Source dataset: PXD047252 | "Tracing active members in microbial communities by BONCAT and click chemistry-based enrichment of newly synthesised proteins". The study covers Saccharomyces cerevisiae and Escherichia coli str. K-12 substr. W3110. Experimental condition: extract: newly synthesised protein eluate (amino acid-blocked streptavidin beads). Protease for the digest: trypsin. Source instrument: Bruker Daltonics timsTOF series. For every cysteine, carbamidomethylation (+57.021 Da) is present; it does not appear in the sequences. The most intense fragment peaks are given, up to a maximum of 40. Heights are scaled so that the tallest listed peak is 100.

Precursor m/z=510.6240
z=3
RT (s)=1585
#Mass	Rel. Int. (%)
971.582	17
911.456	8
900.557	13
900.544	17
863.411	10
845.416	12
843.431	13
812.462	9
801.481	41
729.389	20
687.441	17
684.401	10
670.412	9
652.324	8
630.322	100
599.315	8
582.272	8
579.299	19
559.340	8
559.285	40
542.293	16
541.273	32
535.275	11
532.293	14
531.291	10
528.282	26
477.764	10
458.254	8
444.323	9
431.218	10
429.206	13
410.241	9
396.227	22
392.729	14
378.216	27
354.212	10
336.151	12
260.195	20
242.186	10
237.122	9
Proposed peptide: QALT[Dehydrated]YAVNKDAIIK 85%
PTMs: dehydration on T4
Monoisotopic mass: 1528.8613 Da
Explained intensity: 66%
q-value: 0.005
From protein: Dipeptide-binding protein (dppA, P23847)
Taxon: Escherichia coli
Order not fixed by the main ion series: Q1-T4, D10-A11, I13-K14
Ions assigned:
y2-H2O	242.186
y2	260.195
b4-H2O	378.216
y7-NH3++	392.729
b4	396.227
internal NKDA	429.206
a5	531.291
b5-H2O	541.273
b5	559.285
y5	559.340
b11++	579.299
b6	630.322
y6-NH3	670.412
y6	687.441
b7	729.389
y7	801.481
b8	843.431
y8	900.557
y9	971.582